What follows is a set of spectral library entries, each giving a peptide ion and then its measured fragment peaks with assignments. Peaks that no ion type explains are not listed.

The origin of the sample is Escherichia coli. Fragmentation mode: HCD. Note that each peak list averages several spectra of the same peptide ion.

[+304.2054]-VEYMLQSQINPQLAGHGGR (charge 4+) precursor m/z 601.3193
101.072	56	imm Q
102.056	19	imm E
104.054	66	imm M
110.073	78	imm H
136.077	100	imm Y
175.120	43	y1
198.089	15	internal QS-H2O
216.100	60	internal QS
226.121	34	internal PQ
228.135	14	internal IN
242.152	20	internal LQ
289.164	17	y3
305.212	41	cleaved tag
376.291	11	a1
404.282	78	b1
446.745	23	y9^2+
483.246	30	y5
533.326	98	b2
554.285	55	y6
667.370	36	y7
696.391	95	b3
827.431	47	b4
892.484	74	y9
940.513	12	b5
1006.527	30	y10
1119.608	12	y11
Reliability: confident